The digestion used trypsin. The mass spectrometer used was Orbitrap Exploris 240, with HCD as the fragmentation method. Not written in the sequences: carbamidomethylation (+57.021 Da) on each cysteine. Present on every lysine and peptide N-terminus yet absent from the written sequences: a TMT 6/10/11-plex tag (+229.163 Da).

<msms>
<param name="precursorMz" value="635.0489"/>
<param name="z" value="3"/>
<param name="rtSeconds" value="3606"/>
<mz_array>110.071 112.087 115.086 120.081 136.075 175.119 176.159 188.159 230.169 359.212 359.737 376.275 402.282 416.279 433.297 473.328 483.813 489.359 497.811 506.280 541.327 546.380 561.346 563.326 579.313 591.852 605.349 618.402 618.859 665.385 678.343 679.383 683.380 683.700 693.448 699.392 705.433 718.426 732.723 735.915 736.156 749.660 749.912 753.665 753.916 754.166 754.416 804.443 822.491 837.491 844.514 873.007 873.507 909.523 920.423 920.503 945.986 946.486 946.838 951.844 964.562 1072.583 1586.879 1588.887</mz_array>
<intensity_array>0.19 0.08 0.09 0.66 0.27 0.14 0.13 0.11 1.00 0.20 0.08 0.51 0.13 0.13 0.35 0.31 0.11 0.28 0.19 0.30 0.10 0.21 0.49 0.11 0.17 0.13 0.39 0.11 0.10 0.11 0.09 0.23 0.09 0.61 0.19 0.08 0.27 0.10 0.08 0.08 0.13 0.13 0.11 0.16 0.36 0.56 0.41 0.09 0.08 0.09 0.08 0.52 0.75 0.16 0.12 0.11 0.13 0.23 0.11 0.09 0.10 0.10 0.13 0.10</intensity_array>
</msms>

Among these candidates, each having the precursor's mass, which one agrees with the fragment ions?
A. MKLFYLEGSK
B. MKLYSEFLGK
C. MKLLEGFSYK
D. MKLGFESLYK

Option B. Match counts for b and y ions: 4 for A, 12 for B, 4 for C and 4 for D.

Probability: 99%
Fragment matches: 120.081 (imm F), 136.075 (imm Y), 230.169 (intact tag), 359.737 (b(2)^2), 376.275 (y(1)), 416.279 (b(3)^2), 433.297 (y(2)), 497.811 (b(4)^2), 541.327 (b(5)^2), 546.380 (y(3)), 679.383 (b(7)^2), 693.448 (y(4)), 822.491 (y(5)), 909.523 (y(6)), 1072.583 (y(7))